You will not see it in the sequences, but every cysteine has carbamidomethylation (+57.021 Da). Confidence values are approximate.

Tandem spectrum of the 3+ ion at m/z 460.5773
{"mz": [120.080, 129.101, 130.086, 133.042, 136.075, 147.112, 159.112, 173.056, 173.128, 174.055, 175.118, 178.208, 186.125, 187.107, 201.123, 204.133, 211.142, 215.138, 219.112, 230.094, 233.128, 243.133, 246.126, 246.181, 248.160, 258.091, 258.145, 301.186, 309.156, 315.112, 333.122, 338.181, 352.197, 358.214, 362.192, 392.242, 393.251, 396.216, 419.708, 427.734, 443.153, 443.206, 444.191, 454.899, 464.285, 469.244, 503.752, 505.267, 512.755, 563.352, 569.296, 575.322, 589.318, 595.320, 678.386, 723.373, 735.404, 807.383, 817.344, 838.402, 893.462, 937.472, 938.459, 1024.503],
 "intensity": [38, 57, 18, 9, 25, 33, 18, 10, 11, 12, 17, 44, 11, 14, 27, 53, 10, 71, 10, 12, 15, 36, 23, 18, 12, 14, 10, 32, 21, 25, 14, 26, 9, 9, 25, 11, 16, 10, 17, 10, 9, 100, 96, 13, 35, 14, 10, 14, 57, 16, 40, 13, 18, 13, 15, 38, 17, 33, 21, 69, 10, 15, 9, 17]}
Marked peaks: {"imm(Y)": 136.075, "y1+": 175.118, "a2+": 215.138, "b2+": 243.133, "y2+": 338.181, "y6++": 362.192, "y7++": 419.708, "p-NH3+++": 454.899, "y8++": 469.244, "y9-H2O++": 503.752, "y9++": 512.755, "y10++": 569.296, "y4+": 595.320, "y6+": 723.373, "y7+": 838.402, "y8+": 937.472, "y9+": 1024.503}
Peptide call: LELSVDGAKEYR
Estimated confidence: 0.99
Close rivals: none
Share of listed intensity explained: 33%
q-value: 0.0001
Observed mass: 1378.710 Da

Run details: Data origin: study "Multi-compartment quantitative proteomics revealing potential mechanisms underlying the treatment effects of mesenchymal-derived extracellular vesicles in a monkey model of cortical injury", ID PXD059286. Sample: Macaca mulatta. The peptides result from digestion with trypsin. Instrument used: Orbitrap Fusion Lumos. Fragmentation used: HCD.